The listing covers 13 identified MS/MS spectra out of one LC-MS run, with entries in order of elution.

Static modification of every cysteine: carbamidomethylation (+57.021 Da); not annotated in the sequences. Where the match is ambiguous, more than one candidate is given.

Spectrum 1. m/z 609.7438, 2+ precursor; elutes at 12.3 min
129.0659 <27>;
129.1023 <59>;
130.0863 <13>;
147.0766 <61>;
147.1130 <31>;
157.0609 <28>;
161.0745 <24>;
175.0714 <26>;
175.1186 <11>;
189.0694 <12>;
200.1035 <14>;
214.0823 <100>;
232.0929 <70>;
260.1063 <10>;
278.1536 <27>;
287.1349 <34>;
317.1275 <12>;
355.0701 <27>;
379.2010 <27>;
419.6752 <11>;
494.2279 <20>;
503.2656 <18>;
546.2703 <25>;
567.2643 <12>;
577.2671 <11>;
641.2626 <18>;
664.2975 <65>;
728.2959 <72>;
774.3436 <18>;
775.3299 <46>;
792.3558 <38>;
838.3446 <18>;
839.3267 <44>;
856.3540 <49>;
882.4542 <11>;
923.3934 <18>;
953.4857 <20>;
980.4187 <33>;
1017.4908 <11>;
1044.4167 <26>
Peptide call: SSGMQSM(ox)DTMK
Chance of being right: 99%
Chemical formula: C45H79N13O20S3
Error: +0.3 ppm
Taxon: Homo sapiens
Order taken from the database: none
Fragment ions:
| m/z | ion |
|---|---|
| 129.1023 | y1-H2O |
| 130.0863 | y1-NH3 |
| 147.0766 | a2 |
| 147.1130 | y1 |
| 157.0609 | b2-H2O |
| 161.0745 | internal GM-CO |
| 175.0714 | b2 |
| 189.0694 | internal GM |
| 214.0823 | b3-H2O |
| 232.0929 | b3 |
| 260.1063 | internal MQ |
| 278.1536 | y2 |
| 317.1275 | internal GMQ |
| 379.2010 | y3 |
| 419.6752 | y7-H2O^2 |
| 494.2279 | y4 |
| 577.2671 | y5-CH4SO |
| 641.2626 | y5 |
| 664.2975 | y6-CH4SO |
| 728.2959 | y6 |
| 792.3558 | y7-CH4SO |
| 838.3446 | y7-H2O |
| 839.3267 | y7-NH3 |
| 856.3540 | y7 |
| 923.3934 | y8-CH4SO |
| 980.4187 | y9-CH4SO |
| 1044.4167 | y9 |

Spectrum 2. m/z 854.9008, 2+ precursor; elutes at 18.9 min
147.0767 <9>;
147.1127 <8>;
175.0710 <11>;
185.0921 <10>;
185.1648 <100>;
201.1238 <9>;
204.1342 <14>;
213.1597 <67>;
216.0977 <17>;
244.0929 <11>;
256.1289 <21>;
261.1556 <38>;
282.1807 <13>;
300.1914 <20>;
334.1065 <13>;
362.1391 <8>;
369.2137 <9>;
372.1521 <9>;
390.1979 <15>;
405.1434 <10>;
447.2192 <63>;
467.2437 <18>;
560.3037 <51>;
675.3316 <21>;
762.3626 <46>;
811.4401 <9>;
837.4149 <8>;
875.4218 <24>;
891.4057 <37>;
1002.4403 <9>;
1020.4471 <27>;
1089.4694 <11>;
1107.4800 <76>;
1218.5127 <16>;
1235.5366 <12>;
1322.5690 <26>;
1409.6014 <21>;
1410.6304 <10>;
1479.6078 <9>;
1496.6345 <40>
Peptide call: VLSSSQSEESDLGEGGK
Chance of being right: 99%
Chemical formula: C68H113N19O32
Error: +4.2 ppm
Taxon: Homo sapiens
Order taken from the database: V1-L2
Fragment ions:
| m/z | ion |
|---|---|
| 147.0767 | internal SS-CO |
| 147.1127 | y1 |
| 175.0710 | internal SS |
| 185.1648 | a2 |
| 201.1238 | internal LS |
| 204.1342 | y2 |
| 213.1597 | b2 |
| 216.0977 | internal SQ |
| 244.0929 | internal GEG |
| 261.1556 | y3 |
| 282.1807 | b3-H2O |
| 300.1914 | b3 |
| 369.2137 | b4-H2O |
| 390.1979 | y4 |
| 447.2192 | y5 |
| 560.3037 | y6 |
| 675.3316 | y7 |
| 762.3626 | y8 |
| 891.4057 | y9 |
| 1002.4403 | y10-H2O |
| 1020.4471 | y10 |
| 1089.4694 | y11-H2O |
| 1107.4800 | y11 |
| 1218.5127 | y12-NH3 |
| 1235.5366 | y12 |
| 1322.5690 | y13 |
| 1409.6014 | y14 |
| 1479.6078 | y15-NH3 |
| 1496.6345 | y15 |

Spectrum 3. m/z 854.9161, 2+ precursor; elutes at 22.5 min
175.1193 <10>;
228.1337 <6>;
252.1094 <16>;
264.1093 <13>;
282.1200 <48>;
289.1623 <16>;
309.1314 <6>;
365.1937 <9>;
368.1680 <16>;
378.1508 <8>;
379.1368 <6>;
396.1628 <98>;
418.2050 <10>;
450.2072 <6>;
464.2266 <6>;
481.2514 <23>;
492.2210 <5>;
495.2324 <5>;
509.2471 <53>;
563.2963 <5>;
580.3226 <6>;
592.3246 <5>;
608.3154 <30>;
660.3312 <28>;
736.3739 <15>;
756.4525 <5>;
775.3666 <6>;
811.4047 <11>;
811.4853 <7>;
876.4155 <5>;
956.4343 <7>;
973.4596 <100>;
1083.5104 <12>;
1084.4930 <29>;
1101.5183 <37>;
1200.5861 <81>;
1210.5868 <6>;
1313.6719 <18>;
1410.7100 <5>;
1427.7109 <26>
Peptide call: SGHNIVQPTDIEENR
Chance of being right: 99%
Chemical formula: C70H113N23O27
Error: +0.0 ppm
Taxon: Homo sapiens
Order taken from the database: G2-H3, P8-D10, I11-E12
Fragment ions:
| m/z | ion |
|---|---|
| 175.1193 | y1 |
| 228.1337 | internal NI |
| 252.1094 | internal HN |
| 264.1093 | b3-H2O |
| 282.1200 | b3 |
| 289.1623 | y2 |
| 309.1314 | internal GHN |
| 365.1937 | internal HNI |
| 368.1680 | a4 |
| 378.1508 | b4-H2O |
| 379.1368 | b4-NH3 |
| 396.1628 | b4 |
| 418.2050 | y3 |
| 481.2514 | a5 |
| 492.2210 | b5-NH3 |
| 509.2471 | b5 |
| 580.3226 | a6 |
| 608.3154 | b6 |
| 660.3312 | y5 |
| 736.3739 | b7 |
| 811.4047 | y14^2 |
| 956.4343 | y8-NH3 |
| 973.4596 | y8 |
| 1083.5104 | y9-H2O |
| 1084.4930 | y9-NH3 |
| 1101.5183 | y9 |
| 1200.5861 | y10 |
| 1313.6719 | y11 |
| 1427.7109 | y12 |

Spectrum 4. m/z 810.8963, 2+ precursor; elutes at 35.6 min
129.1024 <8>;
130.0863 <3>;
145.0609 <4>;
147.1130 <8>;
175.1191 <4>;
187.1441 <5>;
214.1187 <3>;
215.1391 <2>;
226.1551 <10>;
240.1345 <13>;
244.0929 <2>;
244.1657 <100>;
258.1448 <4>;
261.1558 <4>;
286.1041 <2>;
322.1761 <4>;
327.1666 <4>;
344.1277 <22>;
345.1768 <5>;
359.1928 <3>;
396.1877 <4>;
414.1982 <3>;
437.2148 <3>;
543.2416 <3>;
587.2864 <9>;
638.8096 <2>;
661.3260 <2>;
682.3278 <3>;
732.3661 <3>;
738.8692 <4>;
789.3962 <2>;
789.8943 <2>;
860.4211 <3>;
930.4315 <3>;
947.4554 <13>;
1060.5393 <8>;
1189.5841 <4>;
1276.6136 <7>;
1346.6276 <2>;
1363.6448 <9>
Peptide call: (carb)-TLSSELSQARDENK
Chance of being right: 99%
Chemical formula: C64H109N21O28
Error: +1.8 ppm
Taxon: Homo sapiens
Order taken from the database: R10-E12
Fragment ions:
| m/z | ion |
|---|---|
| 129.1024 | y1-H2O |
| 130.0863 | y1-NH3 |
| 145.0609 | b1 |
| 147.1130 | y1 |
| 240.1345 | b2-H2O |
| 258.1448 | b2 |
| 261.1558 | y2 |
| 327.1666 | b3-H2O |
| 345.1768 | b3 |
| 414.1982 | b4-H2O |
| 543.2416 | b5-H2O |
| 638.8096 | y11^2 |
| 661.3260 | y5 |
| 682.3278 | y12^2 |
| 732.3661 | y6 |
| 738.8692 | y13^2 |
| 860.4211 | y7 |
| 930.4315 | y8-NH3 |
| 947.4554 | y8 |
| 1060.5393 | y9 |
| 1189.5841 | y10 |
| 1276.6136 | y11 |
| 1346.6276 | y12-NH3 |
| 1363.6448 | y12 |

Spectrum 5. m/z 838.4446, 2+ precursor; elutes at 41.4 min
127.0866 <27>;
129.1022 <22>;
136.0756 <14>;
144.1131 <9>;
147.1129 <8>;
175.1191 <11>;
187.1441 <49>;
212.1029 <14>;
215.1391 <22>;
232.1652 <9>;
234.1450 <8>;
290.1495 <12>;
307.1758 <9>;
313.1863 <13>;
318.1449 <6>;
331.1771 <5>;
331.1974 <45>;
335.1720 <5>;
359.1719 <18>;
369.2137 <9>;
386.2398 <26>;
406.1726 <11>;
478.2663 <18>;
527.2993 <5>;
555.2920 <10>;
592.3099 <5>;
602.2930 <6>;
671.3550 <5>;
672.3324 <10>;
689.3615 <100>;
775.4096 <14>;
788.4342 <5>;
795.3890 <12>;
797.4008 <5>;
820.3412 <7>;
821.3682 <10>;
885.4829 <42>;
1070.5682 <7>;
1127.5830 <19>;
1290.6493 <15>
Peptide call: (carb)-TIKYGGQPVPNFPSK
Chance of being right: 95%
Not ruled out: TIK(carb)YGGQPVPNFPSK, 5%
Chemical formula: C77H118N20O22
Error: +1.0 ppm
Taxon: Homo sapiens
Order taken from the database: T1-K3, G6-Q7
Fragment ions (first sequence):
| m/z | ion |
|---|---|
| 129.1022 | y1-H2O |
| 136.0756 | immonium Y |
| 147.1129 | y1 |
| 212.1029 | internal PN |
| 234.1450 | y2 |
| 313.1863 | y3-H2O |
| 331.1974 | y3 |
| 359.1719 | internal PNF |
| 369.2137 | b3-NH3 |
| 386.2398 | b3 |
| 406.1726 | internal YGGQ |
| 478.2663 | y4 |
| 555.2920 | y11-H2O^2 |
| 592.3099 | y5 |
| 671.3550 | y6-H2O |
| 672.3324 | y6-NH3 |
| 689.3615 | y6 |
| 788.4342 | y7 |
| 885.4829 | y8 |
| 1070.5682 | y10 |
| 1127.5830 | y11 |
| 1290.6493 | y12 |

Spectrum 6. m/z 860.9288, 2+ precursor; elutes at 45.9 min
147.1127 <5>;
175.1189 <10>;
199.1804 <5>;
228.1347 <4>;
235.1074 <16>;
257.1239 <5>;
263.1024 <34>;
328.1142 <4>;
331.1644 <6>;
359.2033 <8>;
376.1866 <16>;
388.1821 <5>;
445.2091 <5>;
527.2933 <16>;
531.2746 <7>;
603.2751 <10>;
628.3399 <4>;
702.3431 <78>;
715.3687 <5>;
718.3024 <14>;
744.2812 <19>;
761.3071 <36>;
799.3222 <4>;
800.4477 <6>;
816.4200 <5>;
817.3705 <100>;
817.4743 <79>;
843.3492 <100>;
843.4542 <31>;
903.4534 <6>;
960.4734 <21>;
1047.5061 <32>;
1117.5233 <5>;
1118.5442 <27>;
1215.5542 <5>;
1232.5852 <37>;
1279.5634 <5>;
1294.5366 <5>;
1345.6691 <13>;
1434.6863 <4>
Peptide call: N(deam)FLLNASGSTSTPAPSR
Chance of being right: 99%
Chemical formula: C73H117N21O27
Error: +0.2 ppm
Taxon: Homo sapiens
Order taken from the database: N1-F2, P13-A14, P15-S16
Fragment ions:
| m/z | ion |
|---|---|
| 175.1189 | y1 |
| 235.1074 | a2 |
| 263.1024 | b2 |
| 359.2033 | y3 |
| 376.1866 | b3 |
| 527.2933 | y5 |
| 628.3399 | y6 |
| 715.3687 | y7 |
| 816.4200 | y8 |
| 903.4534 | y9 |
| 960.4734 | y10 |
| 1047.5061 | y11 |
| 1118.5442 | y12 |
| 1215.5542 | y13-NH3 |
| 1232.5852 | y13 |
| 1345.6691 | y14 |

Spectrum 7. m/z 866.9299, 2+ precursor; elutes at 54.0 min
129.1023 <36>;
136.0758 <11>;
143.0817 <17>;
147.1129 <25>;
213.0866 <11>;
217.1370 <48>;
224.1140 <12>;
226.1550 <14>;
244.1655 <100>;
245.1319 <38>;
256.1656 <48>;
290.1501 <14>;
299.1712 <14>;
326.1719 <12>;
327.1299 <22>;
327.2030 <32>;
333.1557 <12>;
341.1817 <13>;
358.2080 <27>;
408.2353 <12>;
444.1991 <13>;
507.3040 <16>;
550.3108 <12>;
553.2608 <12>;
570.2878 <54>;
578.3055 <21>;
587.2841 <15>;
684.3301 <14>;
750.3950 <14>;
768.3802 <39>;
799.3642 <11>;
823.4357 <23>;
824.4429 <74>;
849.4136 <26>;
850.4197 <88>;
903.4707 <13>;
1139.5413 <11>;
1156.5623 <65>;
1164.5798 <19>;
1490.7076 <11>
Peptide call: (ac)-VLANHPDIFNPDNPK
Chance of being right: 90%
Chemical formula: C78H117N21O24
Error: -7.4 ppm
Taxon: Homo sapiens
Order taken from the database: V1-H5, P6-F9, P11-D12
Fragment ions:
| m/z | ion |
|---|---|
| 129.1023 | y1-H2O |
| 147.1129 | y1 |
| 226.1550 | y2-H2O |
| 244.1655 | y2 |
| 299.1712 | internal LAN |
| 326.1719 | internal PDI |
| 327.1299 | internal NPD |
| 341.1817 | y3-NH3 |
| 358.2080 | y3 |
| 553.2608 | y5-NH3 |
| 570.2878 | y5 |
| 587.2841 | internal PDIFN |
| 684.3301 | y6 |
| 1139.5413 | y10-NH3 |
| 1156.5623 | y10 |

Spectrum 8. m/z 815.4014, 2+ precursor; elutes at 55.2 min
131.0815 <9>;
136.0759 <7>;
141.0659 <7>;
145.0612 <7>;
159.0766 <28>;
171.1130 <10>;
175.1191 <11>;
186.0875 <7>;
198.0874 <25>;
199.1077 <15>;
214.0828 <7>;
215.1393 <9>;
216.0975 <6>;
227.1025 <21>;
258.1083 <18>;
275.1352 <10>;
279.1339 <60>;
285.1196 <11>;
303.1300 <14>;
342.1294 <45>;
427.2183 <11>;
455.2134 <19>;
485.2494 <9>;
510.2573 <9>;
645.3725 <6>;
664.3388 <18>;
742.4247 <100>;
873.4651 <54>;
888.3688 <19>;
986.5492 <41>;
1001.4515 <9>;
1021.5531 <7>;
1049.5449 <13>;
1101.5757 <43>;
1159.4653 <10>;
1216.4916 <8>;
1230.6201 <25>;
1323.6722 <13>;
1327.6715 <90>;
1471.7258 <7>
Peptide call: ASGSPEDLMPRPLPY
Chance of being right: 99%
Chemical formula: C72H112N18O23S
Error: +0.9 ppm
Taxon: Homo sapiens
Order taken from the database: A1-S2, R11-L13, P14-Y15
Fragment ions:
| m/z | ion |
|---|---|
| 131.0815 | a2 |
| 136.0759 | immonium Y |
| 141.0659 | b2-H2O |
| 145.0612 | internal SG |
| 159.0766 | b2 |
| 198.0874 | b3-H2O |
| 199.1077 | internal PE-CO |
| 216.0975 | b3 |
| 227.1025 | internal PE |
| 275.1352 | a4 |
| 279.1339 | y2 |
| 285.1196 | b4-H2O |
| 303.1300 | b4 |
| 342.1294 | internal PED |
| 455.2134 | internal PEDL |
| 645.3725 | y5 |
| 664.3388 | y11^2 |
| 742.4247 | y6 |
| 873.4651 | y7 |
| 888.3688 | b9 |
| 986.5492 | y8 |
| 1101.5757 | y9 |
| 1230.6201 | y10 |
| 1327.6715 | y11 |
| 1471.7258 | y13 |

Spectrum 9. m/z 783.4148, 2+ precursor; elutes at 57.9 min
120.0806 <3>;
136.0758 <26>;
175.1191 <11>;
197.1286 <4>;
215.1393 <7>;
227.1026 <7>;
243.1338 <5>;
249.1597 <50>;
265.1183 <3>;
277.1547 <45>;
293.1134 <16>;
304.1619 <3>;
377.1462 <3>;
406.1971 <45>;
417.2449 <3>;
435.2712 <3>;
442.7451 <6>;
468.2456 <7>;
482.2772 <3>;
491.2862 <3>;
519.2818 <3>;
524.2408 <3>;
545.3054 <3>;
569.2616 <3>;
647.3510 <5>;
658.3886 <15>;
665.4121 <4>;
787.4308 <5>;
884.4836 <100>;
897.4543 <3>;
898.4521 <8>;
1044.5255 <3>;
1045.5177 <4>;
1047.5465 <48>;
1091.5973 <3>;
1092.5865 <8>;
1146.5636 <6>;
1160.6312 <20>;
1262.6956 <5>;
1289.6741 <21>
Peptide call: LYEIYPELQIER
Chance of being right: 99%
Chemical formula: C73H112N16O22
Error: +0.9 ppm
Taxon: Homo sapiens
Order taken from the database: L1-Y2
Fragment ions:
| m/z | ion |
|---|---|
| 136.0758 | immonium Y |
| 175.1191 | y1 |
| 215.1393 | internal EI-CO |
| 227.1026 | internal PE |
| 243.1338 | internal EI |
| 249.1597 | a2 |
| 265.1183 | internal YE-CO |
| 277.1547 | b2 |
| 293.1134 | internal YE |
| 304.1619 | y2 |
| 406.1971 | b3 |
| 417.2449 | y3 |
| 442.7451 | y7^2 |
| 468.2456 | internal PELQ |
| 491.2862 | a4 |
| 519.2818 | b4 |
| 545.3054 | y4 |
| 569.2616 | internal YEIY |
| 658.3886 | y5 |
| 787.4308 | y6 |
| 884.4836 | y7 |
| 1047.5465 | y8 |
| 1160.6312 | y9 |
| 1289.6741 | y10 |

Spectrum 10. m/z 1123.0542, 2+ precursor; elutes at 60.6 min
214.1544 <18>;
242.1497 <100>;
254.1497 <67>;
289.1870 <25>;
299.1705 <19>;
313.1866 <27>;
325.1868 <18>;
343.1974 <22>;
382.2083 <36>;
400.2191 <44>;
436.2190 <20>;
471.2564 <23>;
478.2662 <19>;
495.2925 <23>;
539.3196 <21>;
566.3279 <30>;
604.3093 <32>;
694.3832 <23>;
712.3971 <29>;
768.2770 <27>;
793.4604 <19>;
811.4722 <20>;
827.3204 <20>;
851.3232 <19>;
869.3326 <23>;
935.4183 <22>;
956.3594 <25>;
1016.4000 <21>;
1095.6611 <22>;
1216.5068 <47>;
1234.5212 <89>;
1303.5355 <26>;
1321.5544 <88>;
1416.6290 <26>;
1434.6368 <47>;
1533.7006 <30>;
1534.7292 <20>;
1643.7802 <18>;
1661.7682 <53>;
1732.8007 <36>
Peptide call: GTLQLAGAVISPSDEDSHTFTV
Chance of being right: 90%
Chemical formula: C97H153N25O36
Error: +1.3 ppm
Taxon: Homo sapiens
Order taken from the database: G1-Q4, G7-A8, P12-D14, E15-S17, H18-V22
Fragment ions:
| m/z | ion |
|---|---|
| 214.1544 | internal LQ-CO |
| 242.1497 | internal LQ |
| 254.1497 | b3-H2O |
| 299.1705 | internal AGAV |
| 313.1866 | internal QLA |
| 325.1868 | internal TLQ-H2O |
| 343.1974 | internal TLQ |
| 382.2083 | b4-H2O |
| 400.2191 | b4 |
| 495.2925 | b5-H2O |
| 566.3279 | b6-H2O |
| 604.3093 | y5 |
| 694.3832 | b8-H2O |
| 712.3971 | b8 |
| 793.4604 | b9-H2O |
| 811.4722 | b9 |
| 935.4183 | y8 |
| 1216.5068 | y11-H2O |
| 1234.5212 | y11 |
| 1303.5355 | y12-H2O |
| 1321.5544 | y12 |
| 1416.6290 | y13-H2O |
| 1434.6368 | y13 |
| 1533.7006 | y14 |
| 1661.7682 | y16 |
| 1732.8007 | y17 |

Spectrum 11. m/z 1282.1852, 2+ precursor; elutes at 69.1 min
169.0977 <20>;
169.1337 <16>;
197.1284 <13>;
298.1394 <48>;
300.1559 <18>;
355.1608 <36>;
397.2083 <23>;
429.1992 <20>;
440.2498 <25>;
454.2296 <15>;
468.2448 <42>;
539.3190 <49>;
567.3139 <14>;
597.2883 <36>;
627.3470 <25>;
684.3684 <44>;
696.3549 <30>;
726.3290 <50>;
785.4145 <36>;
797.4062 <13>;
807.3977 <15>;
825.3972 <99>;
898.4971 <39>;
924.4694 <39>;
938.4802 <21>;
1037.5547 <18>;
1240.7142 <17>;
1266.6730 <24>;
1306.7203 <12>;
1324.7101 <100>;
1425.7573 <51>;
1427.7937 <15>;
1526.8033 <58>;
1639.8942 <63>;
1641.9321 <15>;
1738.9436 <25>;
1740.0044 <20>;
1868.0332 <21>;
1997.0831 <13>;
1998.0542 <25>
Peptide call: VPAEGLEEVLTTPETVLTGHTEKI
Chance of being right: 99%
Chemical formula: C113H187N27O40
Error: +5.1 ppm
Taxon: Homo sapiens
Order taken from the database: V1-P2, A3-E4, P13-V16, H20-I24
Fragment ions:
| m/z | ion |
|---|---|
| 169.0977 | internal PA |
| 169.1337 | a2 |
| 197.1284 | b2 |
| 298.1394 | internal PAE |
| 300.1559 | internal EGL |
| 355.1608 | internal PAEG |
| 397.2083 | b4 |
| 429.1992 | internal EGLE |
| 454.2296 | b5 |
| 468.2448 | internal PAEGL |
| 539.3190 | a6 |
| 567.3139 | b6 |
| 597.2883 | internal PAEGLE |
| 627.3470 | y5 |
| 684.3684 | y6 |
| 696.3549 | b7 |
| 785.4145 | y7 |
| 797.4062 | a8 |
| 807.3977 | b8-H2O |
| 825.3972 | b8 |
| 898.4971 | y8 |
| 924.4694 | b9 |
| 1037.5547 | b10 |
| 1324.7101 | y12 |
| 1425.7573 | y13 |
| 1526.8033 | y14 |
| 1639.8942 | y15 |
| 1738.9436 | y16 |

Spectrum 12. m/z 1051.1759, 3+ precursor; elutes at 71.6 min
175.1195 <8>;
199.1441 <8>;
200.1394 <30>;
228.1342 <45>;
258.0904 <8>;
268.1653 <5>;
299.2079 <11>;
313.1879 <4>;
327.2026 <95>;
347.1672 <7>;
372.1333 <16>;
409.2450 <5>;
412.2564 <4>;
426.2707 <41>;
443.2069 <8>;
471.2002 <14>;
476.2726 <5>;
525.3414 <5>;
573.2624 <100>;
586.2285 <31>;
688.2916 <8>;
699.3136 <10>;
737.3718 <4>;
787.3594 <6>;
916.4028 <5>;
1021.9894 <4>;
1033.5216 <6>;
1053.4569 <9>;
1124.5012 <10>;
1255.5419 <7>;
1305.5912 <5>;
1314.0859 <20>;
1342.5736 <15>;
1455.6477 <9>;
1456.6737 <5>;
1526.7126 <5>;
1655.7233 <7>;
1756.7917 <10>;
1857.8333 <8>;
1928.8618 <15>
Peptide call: NLVVVPCNVDIATTEALSMAHEVDPEGDR
Chance of being right: 99%
Chemical formula: C132H215N37O48S2
Error: +3.1 ppm
Taxon: Homo sapiens
Order taken from the database: N1-L2, P6-I11, P25-E26, G27-D28
Fragment ions:
| m/z | ion |
|---|---|
| 175.1195 | y1 |
| 199.1441 | internal VV |
| 200.1394 | a2 |
| 228.1342 | b2 |
| 258.0904 | internal PC |
| 299.2079 | a3 |
| 327.2026 | b3 |
| 347.1672 | y3 |
| 372.1333 | internal PCN |
| 409.2450 | b4-NH3 |
| 426.2707 | b4 |
| 471.2002 | internal VPCN |
| 525.3414 | b5 |
| 573.2624 | y5 |
| 586.2285 | internal PCNVD |
| 688.2916 | y6 |
| 699.3136 | internal PCNVDI |
| 787.3594 | y7 |
| 916.4028 | y8 |
| 1053.4569 | y9 |
| 1124.5012 | y10 |
| 1255.5419 | y11 |
| 1305.5912 | y24-NH3^2 |
| 1314.0859 | y24^2 |
| 1342.5736 | y12 |
| 1455.6477 | y13 |
| 1526.7126 | y14 |
| 1655.7233 | y15 |
| 1756.7917 | y16 |
| 1857.8333 | y17 |
| 1928.8618 | y18 |

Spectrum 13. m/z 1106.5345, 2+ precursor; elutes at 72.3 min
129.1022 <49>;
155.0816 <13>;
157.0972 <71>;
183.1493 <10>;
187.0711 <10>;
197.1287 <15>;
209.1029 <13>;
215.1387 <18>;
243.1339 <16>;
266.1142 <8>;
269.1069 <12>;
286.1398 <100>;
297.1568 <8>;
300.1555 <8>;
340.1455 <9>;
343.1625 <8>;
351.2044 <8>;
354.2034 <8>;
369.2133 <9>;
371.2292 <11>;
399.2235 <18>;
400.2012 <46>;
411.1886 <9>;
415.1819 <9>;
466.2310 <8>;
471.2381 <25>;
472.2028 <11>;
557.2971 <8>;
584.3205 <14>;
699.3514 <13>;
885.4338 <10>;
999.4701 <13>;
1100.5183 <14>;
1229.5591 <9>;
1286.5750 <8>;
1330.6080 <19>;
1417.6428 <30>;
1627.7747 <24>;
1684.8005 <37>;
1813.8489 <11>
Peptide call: GVEIEGPLSTETNWDIAHMI
Chance of being right: 99%
Chemical formula: C97H150N24O33S
Error: +1.2 ppm
Taxon: Homo sapiens
Order taken from the database: G1-V2, P7-L8, H18-I20
Fragment ions:
| m/z | ion |
|---|---|
| 129.1022 | a2 |
| 155.0816 | internal GP |
| 157.0972 | b2 |
| 187.0711 | internal EG |
| 209.1029 | internal AH |
| 215.1387 | internal EI-CO |
| 243.1339 | internal EI |
| 269.1069 | internal HM |
| 286.1398 | b3 |
| 300.1555 | internal IEG |
| 340.1455 | internal AHM |
| 371.2292 | a4 |
| 399.2235 | b4 |
| 400.2012 | y3 |
| 471.2381 | y4 |
| 584.3205 | y5 |
| 699.3514 | y6 |
| 885.4338 | y7 |
| 999.4701 | y8 |
| 1100.5183 | y9 |
| 1229.5591 | y10 |
| 1330.6080 | y11 |
| 1417.6428 | y12 |
| 1627.7747 | y14 |
| 1684.8005 | y15 |
| 1813.8489 | y16 |

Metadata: Taxon: Homo sapiens. Sample conditions: clinical group: histologically normal; time: adult; material: monocytes; extract: basic reversed-phase peptide fractionation; method: basic reversed-phase fractionation, LTQ Orbitrap Elite; fraction: 14. Fragmentation used: HCD.